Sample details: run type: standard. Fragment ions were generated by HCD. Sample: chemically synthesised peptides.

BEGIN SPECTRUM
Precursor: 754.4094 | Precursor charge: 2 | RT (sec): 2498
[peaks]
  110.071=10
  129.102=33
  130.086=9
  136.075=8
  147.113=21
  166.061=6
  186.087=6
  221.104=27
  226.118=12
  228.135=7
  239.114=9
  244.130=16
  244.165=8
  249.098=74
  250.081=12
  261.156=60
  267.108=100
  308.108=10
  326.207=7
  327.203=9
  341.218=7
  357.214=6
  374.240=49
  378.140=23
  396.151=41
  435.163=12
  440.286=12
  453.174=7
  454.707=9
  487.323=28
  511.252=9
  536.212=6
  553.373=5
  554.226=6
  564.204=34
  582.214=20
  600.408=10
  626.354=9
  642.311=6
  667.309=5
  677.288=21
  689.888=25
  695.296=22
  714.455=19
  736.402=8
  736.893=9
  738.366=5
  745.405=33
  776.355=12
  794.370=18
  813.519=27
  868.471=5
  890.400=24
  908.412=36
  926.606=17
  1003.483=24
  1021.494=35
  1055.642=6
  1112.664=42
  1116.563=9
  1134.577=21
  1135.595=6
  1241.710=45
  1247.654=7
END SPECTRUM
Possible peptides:
1. EHEGEIVNIILNK (near certain, 99%)
Mods: none | Chemical formula: C66H110N18O22 | Theoretical neutral mass: 1506.8042 Da | Mass error: +0.0 ppm | Residues whose order the peaks leave open: none
Assignments: b2 at 267.108; b2-18 at 249.098; y2 at 261.156; y3 at 374.240; y11 at 1241.710; y10 at 1112.664; b3 at 396.151; b8 at 908.412; b9 at 1021.494; b5-18 at 564.204; y1-18 at 129.102; precursor-18^2 at 745.405; y4 at 487.323; y7 at 813.519; y12^2 at 689.888; b9-18 at 1003.483; b8-18 at 890.400; b3-18 at 378.140; b6 at 695.296; y1 at 147.113; b10 at 1134.577; b6-18 at 677.288; b5 at 582.214; y6 at 714.455; b7 at 794.370; y8 at 926.606; y2-17 at 244.130; b4-18 at 435.163; int(IVNI) at 440.286; b7-18 at 776.355; H immonium at 110.071; y5 at 600.408; b8^2 at 454.707; a2 at 239.114; int(IVN) at 327.203; y1-17 at 130.086; b10-18 at 1116.563; b9^2 at 511.252; int(NI) at 228.135; int(NII) at 341.218; b4 at 453.174; b11 at 1247.654; y9 at 1055.642; y3-17 at 357.214; a6 at 667.309